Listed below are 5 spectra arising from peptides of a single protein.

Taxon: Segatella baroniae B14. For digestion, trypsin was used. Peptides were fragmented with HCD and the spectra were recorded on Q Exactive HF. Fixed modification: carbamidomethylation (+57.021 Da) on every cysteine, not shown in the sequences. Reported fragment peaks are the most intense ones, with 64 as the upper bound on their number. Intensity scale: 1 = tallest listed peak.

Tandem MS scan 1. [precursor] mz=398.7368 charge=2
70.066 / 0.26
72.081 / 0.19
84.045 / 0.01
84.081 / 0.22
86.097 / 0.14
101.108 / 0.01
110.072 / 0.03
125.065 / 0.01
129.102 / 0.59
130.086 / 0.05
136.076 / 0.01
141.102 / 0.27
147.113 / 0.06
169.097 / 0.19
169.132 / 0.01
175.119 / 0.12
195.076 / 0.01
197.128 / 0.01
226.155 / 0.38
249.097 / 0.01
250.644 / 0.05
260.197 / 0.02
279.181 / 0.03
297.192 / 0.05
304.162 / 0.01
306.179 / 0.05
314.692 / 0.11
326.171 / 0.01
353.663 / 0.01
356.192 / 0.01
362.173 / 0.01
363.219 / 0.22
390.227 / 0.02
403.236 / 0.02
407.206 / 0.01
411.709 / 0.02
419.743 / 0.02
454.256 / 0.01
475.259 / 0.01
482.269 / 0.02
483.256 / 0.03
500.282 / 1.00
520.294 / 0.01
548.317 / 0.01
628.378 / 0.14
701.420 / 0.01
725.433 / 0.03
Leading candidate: APKPVER
Estimated probability: 0.99
Marked peaks:
70.066 / 0.26 = imm. P
72.081 / 0.19 = imm. V
84.045 / 0.01 = imm. E-H2O
84.081 / 0.22 = imm. K-NH3
86.097 / 0.14 = none
101.108 / 0.01 = imm. K
110.072 / 0.03 = none
125.065 / 0.01 = none
129.102 / 0.59 = none
130.086 / 0.05 = none
136.076 / 0.01 = none
141.102 / 0.27 = a2
147.113 / 0.06 = none
169.097 / 0.19 = b2
169.132 / 0.01 = int. PV-CO
175.119 / 0.12 = y1
195.076 / 0.01 = none
197.128 / 0.01 = int. PV
226.155 / 0.38 = int. PK
249.097 / 0.01 = none
250.644 / 0.05 = y4++
260.197 / 0.02 = none
279.181 / 0.03 = b3-H2O
297.192 / 0.05 = b3
304.162 / 0.01 = y2
306.179 / 0.05 = y5-NH3++
314.692 / 0.11 = y5++
326.171 / 0.01 = int. PVE
353.663 / 0.01 = none
356.192 / 0.01 = none
362.173 / 0.01 = none
363.219 / 0.22 = y6++
390.227 / 0.02 = precursor-NH3++
403.236 / 0.02 = none
407.206 / 0.01 = none
411.709 / 0.02 = none
419.743 / 0.02 = none
454.256 / 0.01 = none
475.259 / 0.01 = none
482.269 / 0.02 = y4-H2O
483.256 / 0.03 = y4-NH3
500.282 / 1.00 = y4
520.294 / 0.01 = none
548.317 / 0.01 = none
628.378 / 0.14 = y5
701.420 / 0.01 = none
725.433 / 0.03 = y6

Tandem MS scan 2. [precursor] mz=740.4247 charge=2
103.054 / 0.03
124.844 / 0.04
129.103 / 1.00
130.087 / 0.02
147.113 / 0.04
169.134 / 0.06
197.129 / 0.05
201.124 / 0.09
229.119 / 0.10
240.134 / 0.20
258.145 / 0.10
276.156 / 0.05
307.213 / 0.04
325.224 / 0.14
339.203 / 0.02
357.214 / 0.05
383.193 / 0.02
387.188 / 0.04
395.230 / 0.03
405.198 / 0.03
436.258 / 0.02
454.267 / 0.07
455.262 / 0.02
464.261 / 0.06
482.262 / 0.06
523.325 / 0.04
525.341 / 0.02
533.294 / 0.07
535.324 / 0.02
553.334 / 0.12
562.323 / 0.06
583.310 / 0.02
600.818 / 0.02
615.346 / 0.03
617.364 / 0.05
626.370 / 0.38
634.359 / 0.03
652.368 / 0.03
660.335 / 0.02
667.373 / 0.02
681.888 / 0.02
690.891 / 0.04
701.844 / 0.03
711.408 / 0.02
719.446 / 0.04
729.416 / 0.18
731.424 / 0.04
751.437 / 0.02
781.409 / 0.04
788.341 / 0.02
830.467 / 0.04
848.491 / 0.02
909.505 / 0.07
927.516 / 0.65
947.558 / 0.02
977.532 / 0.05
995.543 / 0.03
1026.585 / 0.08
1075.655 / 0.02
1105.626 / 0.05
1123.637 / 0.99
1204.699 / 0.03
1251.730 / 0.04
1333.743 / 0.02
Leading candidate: VEKPVPTPVKEEK
Estimated probability: 0.99
Marked peaks:
103.054 / 0.03 = none
124.844 / 0.04 = none
129.103 / 1.00 = y1-H2O
130.087 / 0.02 = y1-NH3
147.113 / 0.04 = y1
169.134 / 0.06 = int. PV-CO
197.129 / 0.05 = int. PV
201.124 / 0.09 = a2
229.119 / 0.10 = b2
240.134 / 0.20 = none
258.145 / 0.10 = y2-H2O
276.156 / 0.05 = y2
307.213 / 0.04 = none
325.224 / 0.14 = int. KPV
339.203 / 0.02 = b3-H2O
357.214 / 0.05 = b3
383.193 / 0.02 = none
387.188 / 0.04 = y3-H2O
395.230 / 0.03 = int. PVPT
405.198 / 0.03 = y3
436.258 / 0.02 = b4-H2O
454.267 / 0.07 = b4
455.262 / 0.02 = none
464.261 / 0.06 = y8++
482.262 / 0.06 = none
523.325 / 0.04 = int. PTPVK
525.341 / 0.02 = a5
533.294 / 0.07 = y4
535.324 / 0.02 = b5-H2O
553.334 / 0.12 = b5
562.323 / 0.06 = y10++
583.310 / 0.02 = int. PVKEE
600.818 / 0.02 = none
615.346 / 0.03 = none
617.364 / 0.05 = y11-H2O++
626.370 / 0.38 = y11++
634.359 / 0.03 = none
652.368 / 0.03 = int. PTPVKE
660.335 / 0.02 = none
667.373 / 0.02 = b12++
681.888 / 0.02 = y12-H2O++
690.891 / 0.04 = y12++
701.844 / 0.03 = none
711.408 / 0.02 = y6-H2O
719.446 / 0.04 = none
729.416 / 0.18 = y6
731.424 / 0.04 = precursor-H2O++
751.437 / 0.02 = b7
781.409 / 0.04 = none
788.341 / 0.02 = none
830.467 / 0.04 = y7
848.491 / 0.02 = b8
909.505 / 0.07 = y8-H2O
927.516 / 0.65 = y8
947.558 / 0.02 = b9
977.532 / 0.05 = none
995.543 / 0.03 = none
1026.585 / 0.08 = y9
1075.655 / 0.02 = b10
1105.626 / 0.05 = y10-H2O
1123.637 / 0.99 = y10
1204.699 / 0.03 = b11
1251.730 / 0.04 = y11
1333.743 / 0.02 = b12

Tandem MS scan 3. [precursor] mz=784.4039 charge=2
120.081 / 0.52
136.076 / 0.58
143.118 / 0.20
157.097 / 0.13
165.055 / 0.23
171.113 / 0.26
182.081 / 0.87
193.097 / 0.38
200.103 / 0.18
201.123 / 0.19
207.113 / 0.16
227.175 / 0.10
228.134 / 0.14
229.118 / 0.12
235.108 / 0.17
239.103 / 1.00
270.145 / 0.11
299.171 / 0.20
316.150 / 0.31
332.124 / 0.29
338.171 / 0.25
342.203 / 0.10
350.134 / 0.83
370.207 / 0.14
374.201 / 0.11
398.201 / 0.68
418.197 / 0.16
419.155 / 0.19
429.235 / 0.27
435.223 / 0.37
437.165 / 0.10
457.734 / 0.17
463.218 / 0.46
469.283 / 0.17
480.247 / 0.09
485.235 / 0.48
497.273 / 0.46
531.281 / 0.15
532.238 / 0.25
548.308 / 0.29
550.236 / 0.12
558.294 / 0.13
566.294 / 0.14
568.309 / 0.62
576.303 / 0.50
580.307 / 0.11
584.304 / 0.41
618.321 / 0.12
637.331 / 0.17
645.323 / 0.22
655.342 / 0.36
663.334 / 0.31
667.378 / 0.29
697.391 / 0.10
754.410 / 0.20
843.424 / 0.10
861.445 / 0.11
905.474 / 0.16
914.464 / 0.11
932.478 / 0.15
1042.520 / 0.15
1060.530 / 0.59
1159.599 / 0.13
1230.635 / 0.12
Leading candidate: FSDLLSPTAQVAVGY
Estimated probability: 0.99
Marked peaks:
120.081 / 0.52 = imm. F
136.076 / 0.58 = imm. Y
143.118 / 0.20 = int. VA-CO
157.097 / 0.13 = int. VG
165.055 / 0.23 = none
171.113 / 0.26 = int. VA
182.081 / 0.87 = y1
193.097 / 0.38 = none
200.103 / 0.18 = int. AQ
201.123 / 0.19 = int. LS
207.113 / 0.16 = a2
227.175 / 0.10 = int. LL
228.134 / 0.14 = int. QV
229.118 / 0.12 = int. DL
235.108 / 0.17 = b2
239.103 / 1.00 = y2
270.145 / 0.11 = int. PTA
299.171 / 0.20 = int. AQV
316.150 / 0.31 = int. SDL
332.124 / 0.29 = b3-H2O
338.171 / 0.25 = y3
342.203 / 0.10 = int. DLL
350.134 / 0.83 = b3
370.207 / 0.14 = int. AQVA
374.201 / 0.11 = none
398.201 / 0.68 = int. PTAQ
418.197 / 0.16 = none
419.155 / 0.19 = none
429.235 / 0.27 = int. SDLL
435.223 / 0.37 = a4
437.165 / 0.10 = none
457.734 / 0.17 = none
463.218 / 0.46 = b4
469.283 / 0.17 = none
480.247 / 0.09 = none
485.235 / 0.48 = none
497.273 / 0.46 = int. PTAQV
531.281 / 0.15 = none
532.238 / 0.25 = none
548.308 / 0.29 = a5
550.236 / 0.12 = none
558.294 / 0.13 = b5-H2O
566.294 / 0.14 = none
568.309 / 0.62 = int. PTAQVA
576.303 / 0.50 = b5
580.307 / 0.11 = none
584.304 / 0.41 = none
618.321 / 0.12 = none
637.331 / 0.17 = none
645.323 / 0.22 = b6-H2O
655.342 / 0.36 = none
663.334 / 0.31 = b6
667.378 / 0.29 = none
697.391 / 0.10 = none
754.410 / 0.20 = none
843.424 / 0.10 = b8-H2O
861.445 / 0.11 = none
905.474 / 0.16 = y9
914.464 / 0.11 = b9-H2O
932.478 / 0.15 = b9
1042.520 / 0.15 = b10-H2O
1060.530 / 0.59 = b10
1159.599 / 0.13 = b11
1230.635 / 0.12 = b12

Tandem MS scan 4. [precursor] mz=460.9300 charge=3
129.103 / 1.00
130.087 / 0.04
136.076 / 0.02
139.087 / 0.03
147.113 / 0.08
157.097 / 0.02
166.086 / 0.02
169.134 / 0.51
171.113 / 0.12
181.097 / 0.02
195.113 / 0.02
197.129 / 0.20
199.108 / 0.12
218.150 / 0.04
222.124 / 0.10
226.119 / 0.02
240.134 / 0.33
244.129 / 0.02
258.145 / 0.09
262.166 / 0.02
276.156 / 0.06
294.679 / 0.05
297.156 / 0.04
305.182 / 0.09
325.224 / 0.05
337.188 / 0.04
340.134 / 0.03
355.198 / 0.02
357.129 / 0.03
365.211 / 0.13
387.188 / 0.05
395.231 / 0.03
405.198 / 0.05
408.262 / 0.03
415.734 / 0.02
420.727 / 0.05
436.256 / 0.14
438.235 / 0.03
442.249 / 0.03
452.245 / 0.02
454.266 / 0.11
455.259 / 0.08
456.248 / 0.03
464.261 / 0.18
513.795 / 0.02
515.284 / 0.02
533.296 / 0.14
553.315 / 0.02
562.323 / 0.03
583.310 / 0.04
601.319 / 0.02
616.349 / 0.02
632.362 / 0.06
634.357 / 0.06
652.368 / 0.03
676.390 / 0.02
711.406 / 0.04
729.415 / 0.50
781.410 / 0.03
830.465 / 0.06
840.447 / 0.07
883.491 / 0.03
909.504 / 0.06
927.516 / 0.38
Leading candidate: EKPVPTPVKEEK
Estimated probability: 0.99
Marked peaks:
129.103 / 1.00 = y1-H2O
130.087 / 0.04 = y1-NH3
136.076 / 0.02 = none
139.087 / 0.03 = none
147.113 / 0.08 = y1
157.097 / 0.02 = none
166.086 / 0.02 = none
169.134 / 0.51 = int. PV-CO
171.113 / 0.12 = int. PT-CO
181.097 / 0.02 = int. PT-H2O
195.113 / 0.02 = none
197.129 / 0.20 = int. PV
199.108 / 0.12 = int. PT
218.150 / 0.04 = none
222.124 / 0.10 = none
226.119 / 0.02 = none
240.134 / 0.33 = b2-H2O
244.129 / 0.02 = none
258.145 / 0.09 = b2
262.166 / 0.02 = none
276.156 / 0.06 = y2
294.679 / 0.05 = none
297.156 / 0.04 = none
305.182 / 0.09 = none
325.224 / 0.05 = int. KPV
337.188 / 0.04 = b3-H2O
340.134 / 0.03 = none
355.198 / 0.02 = b3
357.129 / 0.03 = none
365.211 / 0.13 = y6++
387.188 / 0.05 = y3-H2O
395.231 / 0.03 = int. PVPT
405.198 / 0.05 = y3
408.262 / 0.03 = none
415.734 / 0.02 = y7++
420.727 / 0.05 = none
436.256 / 0.14 = b4-H2O
438.235 / 0.03 = none
442.249 / 0.03 = none
452.245 / 0.02 = none
454.266 / 0.11 = b4
455.259 / 0.08 = precursor-NH3+++
456.248 / 0.03 = none
464.261 / 0.18 = y8++
513.795 / 0.02 = y9++
515.284 / 0.02 = y4-H2O
533.296 / 0.14 = y4
553.315 / 0.02 = b10++
562.323 / 0.03 = y10++
583.310 / 0.04 = int. PVKEE
601.319 / 0.02 = none
616.349 / 0.02 = none
632.362 / 0.06 = y5
634.357 / 0.06 = b6-H2O
652.368 / 0.03 = b6
676.390 / 0.02 = none
711.406 / 0.04 = y6-H2O
729.415 / 0.50 = y6
781.410 / 0.03 = none
830.465 / 0.06 = y7
840.447 / 0.07 = none
883.491 / 0.03 = none
909.504 / 0.06 = y8-H2O
927.516 / 0.38 = y8

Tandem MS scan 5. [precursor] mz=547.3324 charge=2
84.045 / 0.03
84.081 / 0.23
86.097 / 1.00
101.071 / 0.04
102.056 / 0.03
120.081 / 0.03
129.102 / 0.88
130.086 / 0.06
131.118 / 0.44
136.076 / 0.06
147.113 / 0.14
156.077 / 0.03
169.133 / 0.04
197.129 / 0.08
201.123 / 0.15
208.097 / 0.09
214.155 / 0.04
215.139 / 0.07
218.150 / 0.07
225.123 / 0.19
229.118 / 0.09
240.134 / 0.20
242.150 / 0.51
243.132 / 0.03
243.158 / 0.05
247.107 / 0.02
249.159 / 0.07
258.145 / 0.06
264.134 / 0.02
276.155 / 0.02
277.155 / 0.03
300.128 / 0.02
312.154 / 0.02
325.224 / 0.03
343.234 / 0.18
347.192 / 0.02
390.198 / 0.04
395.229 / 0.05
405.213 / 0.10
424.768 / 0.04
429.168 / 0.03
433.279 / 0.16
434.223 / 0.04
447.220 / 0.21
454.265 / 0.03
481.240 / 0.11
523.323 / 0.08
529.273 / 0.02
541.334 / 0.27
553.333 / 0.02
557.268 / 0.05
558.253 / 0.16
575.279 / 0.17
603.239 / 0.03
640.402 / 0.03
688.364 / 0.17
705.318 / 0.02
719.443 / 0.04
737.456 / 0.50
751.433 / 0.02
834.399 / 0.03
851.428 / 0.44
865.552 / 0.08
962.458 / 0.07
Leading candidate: VEKPVPTPVK
Estimated probability: 0.99
Marked peaks:
84.045 / 0.03 = imm. E-H2O
84.081 / 0.23 = imm. K-NH3
86.097 / 1.00 = none
101.071 / 0.04 = none
102.056 / 0.03 = imm. E
120.081 / 0.03 = none
129.102 / 0.88 = y1-H2O
130.086 / 0.06 = y1-NH3
131.118 / 0.44 = none
136.076 / 0.06 = none
147.113 / 0.14 = y1
156.077 / 0.03 = none
169.133 / 0.04 = none
197.129 / 0.08 = none
201.123 / 0.15 = a2
208.097 / 0.09 = none
214.155 / 0.04 = none
215.139 / 0.07 = none
218.150 / 0.07 = none
225.123 / 0.19 = none
229.118 / 0.09 = b2
240.134 / 0.20 = none
242.150 / 0.51 = none
243.132 / 0.03 = none
243.158 / 0.05 = none
247.107 / 0.02 = none
249.159 / 0.07 = none
258.145 / 0.06 = none
264.134 / 0.02 = none
276.155 / 0.02 = none
277.155 / 0.03 = none
300.128 / 0.02 = none
312.154 / 0.02 = none
325.224 / 0.03 = y3-H2O
343.234 / 0.18 = y3
347.192 / 0.02 = none
390.198 / 0.04 = none
395.229 / 0.05 = int. PVPT
405.213 / 0.10 = none
424.768 / 0.04 = y8-NH3++
429.168 / 0.03 = none
433.279 / 0.16 = y8++
434.223 / 0.04 = none
447.220 / 0.21 = none
454.265 / 0.03 = b4
481.240 / 0.11 = none
523.323 / 0.08 = y5-H2O
529.273 / 0.02 = none
541.334 / 0.27 = y5
553.333 / 0.02 = b5
557.268 / 0.05 = none
558.253 / 0.16 = none
575.279 / 0.17 = none
603.239 / 0.03 = none
640.402 / 0.03 = y6
688.364 / 0.17 = none
705.318 / 0.02 = none
719.443 / 0.04 = y7-H2O
737.456 / 0.50 = y7
751.433 / 0.02 = b7
834.399 / 0.03 = none
851.428 / 0.44 = none
865.552 / 0.08 = y8
962.458 / 0.07 = none

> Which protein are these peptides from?
Major outer membrane protein OmpA (PBR_1963, D8DWD3).

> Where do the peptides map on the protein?
FSDLLSPTAQVAVGY (52-66), APKPVER (240-246), VEKPVPTPVK (252-261), VEKPVPTPVKEEK (252-264), EKPVPTPVKEEK (253-264).

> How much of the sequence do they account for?
35 of 373 residues; coverage 9%.